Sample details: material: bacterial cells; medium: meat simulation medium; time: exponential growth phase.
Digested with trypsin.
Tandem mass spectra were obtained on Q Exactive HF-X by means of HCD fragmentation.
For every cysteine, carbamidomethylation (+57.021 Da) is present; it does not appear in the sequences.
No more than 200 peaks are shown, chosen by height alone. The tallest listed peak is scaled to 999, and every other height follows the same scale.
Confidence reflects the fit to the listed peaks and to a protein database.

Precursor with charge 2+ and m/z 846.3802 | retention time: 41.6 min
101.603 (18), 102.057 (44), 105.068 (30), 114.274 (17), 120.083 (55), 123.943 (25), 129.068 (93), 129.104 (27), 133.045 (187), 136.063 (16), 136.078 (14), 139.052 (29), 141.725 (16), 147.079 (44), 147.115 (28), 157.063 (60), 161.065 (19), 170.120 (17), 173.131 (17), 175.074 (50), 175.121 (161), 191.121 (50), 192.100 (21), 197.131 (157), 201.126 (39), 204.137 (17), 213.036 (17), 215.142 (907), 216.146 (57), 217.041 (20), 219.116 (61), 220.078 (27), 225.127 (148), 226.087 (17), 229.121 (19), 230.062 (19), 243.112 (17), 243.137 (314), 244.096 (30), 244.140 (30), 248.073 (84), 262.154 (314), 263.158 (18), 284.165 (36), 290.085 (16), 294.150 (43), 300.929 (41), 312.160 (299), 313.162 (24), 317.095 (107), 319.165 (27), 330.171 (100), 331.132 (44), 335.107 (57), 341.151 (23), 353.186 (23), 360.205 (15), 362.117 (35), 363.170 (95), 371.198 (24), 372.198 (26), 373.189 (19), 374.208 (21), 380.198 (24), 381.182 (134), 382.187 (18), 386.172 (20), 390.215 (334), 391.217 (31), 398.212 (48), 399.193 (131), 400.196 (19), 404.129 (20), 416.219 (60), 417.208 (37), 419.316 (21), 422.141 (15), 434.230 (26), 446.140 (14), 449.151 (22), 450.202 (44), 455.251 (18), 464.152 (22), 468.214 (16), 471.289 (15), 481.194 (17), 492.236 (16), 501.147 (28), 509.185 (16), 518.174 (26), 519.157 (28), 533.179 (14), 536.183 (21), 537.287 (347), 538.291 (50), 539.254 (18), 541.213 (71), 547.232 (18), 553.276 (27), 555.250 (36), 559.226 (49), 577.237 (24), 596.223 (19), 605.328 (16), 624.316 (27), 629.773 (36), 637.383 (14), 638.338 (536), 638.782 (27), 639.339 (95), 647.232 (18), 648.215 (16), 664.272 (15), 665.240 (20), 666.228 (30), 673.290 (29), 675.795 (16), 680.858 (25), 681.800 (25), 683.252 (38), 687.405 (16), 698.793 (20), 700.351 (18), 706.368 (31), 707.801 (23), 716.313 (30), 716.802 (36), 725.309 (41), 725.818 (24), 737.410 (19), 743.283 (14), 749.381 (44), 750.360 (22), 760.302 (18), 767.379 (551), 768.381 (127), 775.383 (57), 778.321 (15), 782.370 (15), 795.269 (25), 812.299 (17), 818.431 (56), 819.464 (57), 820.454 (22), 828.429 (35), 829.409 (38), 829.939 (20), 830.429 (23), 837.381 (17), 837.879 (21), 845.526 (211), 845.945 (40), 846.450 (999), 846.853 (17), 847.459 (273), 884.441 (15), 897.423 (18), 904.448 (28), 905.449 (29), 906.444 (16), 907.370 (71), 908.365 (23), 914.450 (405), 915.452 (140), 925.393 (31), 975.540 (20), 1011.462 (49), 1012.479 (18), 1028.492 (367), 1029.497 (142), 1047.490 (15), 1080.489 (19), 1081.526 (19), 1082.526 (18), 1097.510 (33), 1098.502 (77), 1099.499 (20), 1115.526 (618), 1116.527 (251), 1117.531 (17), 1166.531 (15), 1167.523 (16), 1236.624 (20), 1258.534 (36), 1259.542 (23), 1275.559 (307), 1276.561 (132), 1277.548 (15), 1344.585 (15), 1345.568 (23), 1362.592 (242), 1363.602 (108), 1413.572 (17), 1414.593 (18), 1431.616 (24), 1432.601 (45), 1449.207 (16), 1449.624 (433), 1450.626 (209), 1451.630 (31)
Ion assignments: 175.121 (y_1 +R), 262.154 (y_2 +S), 390.215 (y_3 +Q), 537.287 (y_4 +F), 638.338 (y_5 +T), 767.379 (y_6 +E), 914.450 (y_7 +F), 1028.492 (y_8 +N), 1115.526 (y_9 +S), 1275.559 (y_10 +C), 1362.592 (y_11 +S), 681.800 (y_11^2), 1449.624 (y_12 +S), 243.137 (b_2 +EI), 330.171 (b_3 +S), 417.208 (b_4 +S), 577.237 (b_5 +C), 664.272 (b_6 +S), 778.321 (b_7 +N), 925.393 (b_8 +F), 373.189 (y_3-NH3), 897.423 (y_7-NH3), 1011.462 (y_8-NH3), 1097.510 (y_9-H2O), 1098.502 (y_9-NH3), 1258.534 (y_10-NH3), 629.773 (y_10-NH3^2), 1344.585 (y_11-H2O), 1345.568 (y_11-NH3), 673.290 (y_11-NH3^2), 1431.616 (y_12-H2O), 1432.601 (y_12-NH3), 716.313 (y_12-H2O^2), 716.802 (y_12-NH3^2), 225.127 (b_2-H2O), 312.160 (b_3-H2O), 399.193 (b_4-H2O), 559.226 (b_5-H2O), 760.302 (b_7-H2O), 907.370 (b_8-H2O), 1413.572 (b_12-NH3), 102.057 (a_1), 215.142 (a_2), 837.381 (precursor-H2O^2), 147.079 (int(SS-CO)), 157.063 (int(SS-H2O)), 173.131 (int(IS-CO)), 175.074 (int(SS)), 201.126 (int(IS)), 220.078 (int(SC-CO)), 230.062 (int(SC-H2O)), 248.073 (int(SC)), 317.095 (int(SSC-H2O)), 335.107 (int(SSC)), 362.117 (int(CSN)), 363.170 (int(FQS)), 422.141 (int(SSCS)), 449.151 (int(SCSN)), 509.185 (int(CSNF)), 120.083 (F immonium), 133.045 (C(cam) immonium), 216.146 (a_2 isotope), 244.140 (b_2 isotope), 263.158 (y_2 isotope), 313.162 (b_3-H2O isotope), 391.217 (y_3 isotope), 400.196 (b_4-H2O isotope), 538.291 (y_4 isotope), 639.339 (y_5 isotope), 768.381 (y_6 isotope), 837.879 (precursor-H2O^2 isotope), 915.452 (y_7 isotope), 1029.497 (y_8 isotope), 1099.499 (y_9-NH3 isotope), 1116.527 (y_9 isotope), 1117.531 (y_9 2nd isotope), 1259.542 (y_10-NH3 isotope), 1276.561 (y_10 isotope), 1363.602 (y_11 isotope), 1450.626 (y_12 isotope), 1451.630 (y_12 2nd isotope)
Call: EISSCSNFETFQSR (prob. 99%)
Formula: C70H106N20O27S
Monoisotopic mass: 1690.7257 Da
Precursor mass error: +11.9 ppm
Intensity explained: 68%
Cleavages seen: 12 of 13
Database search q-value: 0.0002
Species: Brochothrix thermosphacta
Precursor neutral mass: 1690.746 Da